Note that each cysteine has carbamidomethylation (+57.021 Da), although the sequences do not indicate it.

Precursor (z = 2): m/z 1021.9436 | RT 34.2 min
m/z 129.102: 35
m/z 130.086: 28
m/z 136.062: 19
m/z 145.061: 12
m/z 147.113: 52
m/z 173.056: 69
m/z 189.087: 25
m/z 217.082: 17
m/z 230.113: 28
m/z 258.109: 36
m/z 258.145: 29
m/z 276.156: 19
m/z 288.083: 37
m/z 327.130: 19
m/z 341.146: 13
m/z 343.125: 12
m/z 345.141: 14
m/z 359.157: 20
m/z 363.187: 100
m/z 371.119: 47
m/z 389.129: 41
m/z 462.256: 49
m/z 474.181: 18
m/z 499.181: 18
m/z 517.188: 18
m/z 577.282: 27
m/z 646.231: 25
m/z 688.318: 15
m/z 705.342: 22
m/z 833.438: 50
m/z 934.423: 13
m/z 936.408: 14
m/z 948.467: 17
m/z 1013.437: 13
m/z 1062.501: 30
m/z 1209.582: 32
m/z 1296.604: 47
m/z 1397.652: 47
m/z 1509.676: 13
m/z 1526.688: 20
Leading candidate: (carb)-EDTQETSFNDKQDVSEK
Assignment confidence: 0.90
Also possible: nothing close
Precursor mass error: +0.7 ppm; Share of listed intensity explained: 95%; Cleavages seen: 16 of 16; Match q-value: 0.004; Taxon: Mus musculus; Precursor neutral mass: 2041.873 Da; Order taken from the database: none
Annotation:
ion	m/z
y1-H2O	129.102
y1-NH3	130.086
a1	145.061
y1	147.113
b1	173.056
internal-TS	189.087
internal-DT	217.082
internal-TQ	230.113
internal-QE	258.109
y2-H2O	258.145
y2	276.156
b2	288.083
internal-DTQ-H2O	327.130
internal-TQE-H2O	341.146
internal-DTQ	345.141
internal-TQE	359.157
y3	363.187
b3-H2O	371.119
b3	389.129
y4	462.256
internal-DTQE	474.181
b4-H2O	499.181
b4	517.188
y5	577.282
b5	646.231
y6-NH3	688.318
y6	705.342
y7	833.438
y8	948.467
precursor-NH3++	1013.437
y9	1062.501
y10	1209.582
y11	1296.604
y12	1397.652
y13-NH3	1509.676
y13	1526.688

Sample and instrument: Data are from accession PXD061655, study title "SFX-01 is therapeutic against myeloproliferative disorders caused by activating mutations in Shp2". The analysed material came from Mus musculus. The study tests whether the sulforaphane complex SFX-01 inhibits hyperactive Shp2 in a Ptpn11 D61G mouse model of Noonan syndrome. For phosphoproteomics, CD11b+ myeloid bone marrow cells from wild-type or Ptpn11 D61G heterozygous mice were treated with PBS or 10 µM SFX-01 for 2 h, and their phosphopeptides were profiled. Experimental condition: material: CD11b+ myeloid bone marrow cells; genotype: Ptpn11 D61G heterozygous; time: 2 h; medium: serum-free medium; extract: TiO2-enriched phosphopeptides. The digesting enzyme was trypsin. Run on Q Exactive.